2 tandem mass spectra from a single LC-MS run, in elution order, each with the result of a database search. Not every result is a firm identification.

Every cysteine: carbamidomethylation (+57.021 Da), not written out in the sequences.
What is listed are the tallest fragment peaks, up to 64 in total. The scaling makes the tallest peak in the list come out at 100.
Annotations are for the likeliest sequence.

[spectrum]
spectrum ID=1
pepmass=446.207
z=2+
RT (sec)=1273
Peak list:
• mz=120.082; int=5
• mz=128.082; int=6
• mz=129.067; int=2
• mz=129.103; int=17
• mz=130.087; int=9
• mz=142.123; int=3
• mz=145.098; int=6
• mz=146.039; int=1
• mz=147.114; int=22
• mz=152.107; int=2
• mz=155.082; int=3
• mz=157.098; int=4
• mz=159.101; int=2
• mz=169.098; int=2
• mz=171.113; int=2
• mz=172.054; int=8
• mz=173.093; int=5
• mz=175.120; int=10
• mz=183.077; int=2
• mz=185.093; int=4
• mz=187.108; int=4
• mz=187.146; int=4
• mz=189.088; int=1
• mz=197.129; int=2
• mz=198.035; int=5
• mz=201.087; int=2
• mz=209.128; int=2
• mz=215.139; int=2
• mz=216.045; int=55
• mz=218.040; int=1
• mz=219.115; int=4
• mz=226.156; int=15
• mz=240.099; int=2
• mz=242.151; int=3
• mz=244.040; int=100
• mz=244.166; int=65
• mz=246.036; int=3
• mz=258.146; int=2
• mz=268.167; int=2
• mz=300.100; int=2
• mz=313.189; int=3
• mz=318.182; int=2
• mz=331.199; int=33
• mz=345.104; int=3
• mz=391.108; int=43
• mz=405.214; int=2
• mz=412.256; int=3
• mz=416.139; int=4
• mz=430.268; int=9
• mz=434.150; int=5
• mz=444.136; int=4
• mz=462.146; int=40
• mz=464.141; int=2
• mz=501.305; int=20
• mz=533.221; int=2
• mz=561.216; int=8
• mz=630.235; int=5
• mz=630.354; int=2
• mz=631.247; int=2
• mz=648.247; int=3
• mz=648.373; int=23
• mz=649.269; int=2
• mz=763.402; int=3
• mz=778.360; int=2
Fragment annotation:
mz,ion
129.10,y1-H2O
130.09,y1-NH3
147.11,y1
187.11,a2
226.16,y2-H2O
244.17,y2
313.19,y3-H2O
331.20,y3
416.14,int CWS-H2O
434.15,int CWS
462.15,int DCW
533.22,a4
561.22,b4
630.24,b5-H2O
648.25,b5
Leading candidate: VDCWSPK
Assignment confidence: 25%
Precursor neutral mass: 890.399 Da

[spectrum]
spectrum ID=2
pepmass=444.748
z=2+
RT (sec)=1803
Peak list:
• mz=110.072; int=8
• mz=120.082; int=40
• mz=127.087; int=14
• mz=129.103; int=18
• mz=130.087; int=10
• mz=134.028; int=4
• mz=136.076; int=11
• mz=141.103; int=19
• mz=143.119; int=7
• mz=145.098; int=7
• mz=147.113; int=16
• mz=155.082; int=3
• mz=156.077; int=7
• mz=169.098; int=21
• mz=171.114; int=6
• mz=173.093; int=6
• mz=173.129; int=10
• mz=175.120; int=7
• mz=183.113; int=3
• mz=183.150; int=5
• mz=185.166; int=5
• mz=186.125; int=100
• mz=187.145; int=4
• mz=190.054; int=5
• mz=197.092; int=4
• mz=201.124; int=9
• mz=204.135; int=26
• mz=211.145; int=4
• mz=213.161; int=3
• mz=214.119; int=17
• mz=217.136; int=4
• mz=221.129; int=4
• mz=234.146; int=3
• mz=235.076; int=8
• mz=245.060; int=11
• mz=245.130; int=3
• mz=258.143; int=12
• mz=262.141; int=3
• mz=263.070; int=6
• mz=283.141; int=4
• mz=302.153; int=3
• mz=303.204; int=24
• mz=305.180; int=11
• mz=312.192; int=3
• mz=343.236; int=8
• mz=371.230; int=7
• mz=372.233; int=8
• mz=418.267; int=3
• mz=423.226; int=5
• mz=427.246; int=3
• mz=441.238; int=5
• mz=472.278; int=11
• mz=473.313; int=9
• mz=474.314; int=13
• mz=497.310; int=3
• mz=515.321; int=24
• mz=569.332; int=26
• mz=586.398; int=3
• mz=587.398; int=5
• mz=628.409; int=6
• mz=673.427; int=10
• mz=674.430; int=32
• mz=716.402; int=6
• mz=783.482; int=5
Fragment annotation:
mz,ion
120.08,imm F
129.10,y1-H2O
130.09,y1-NH3
145.10,a2
147.11,y1
155.08,b2-H2O
173.09,b2
262.14,y2
302.15,b3-H2O
472.28,y4
569.33,y5
716.40,y6
Leading candidate: ATFPPLDK
Assignment confidence: 80%
Precursor neutral mass: 887.481 Da
Probably mixed in: NVSIGIVGK (2+, m/z 443.78): y2 204.14, b2 214.12, y3 303.20, y5 473.31, y6 586.40, y7 673.43

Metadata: The enzyme used for digestion was trypsin. Acquired on Q Exactive HF-X with HCD.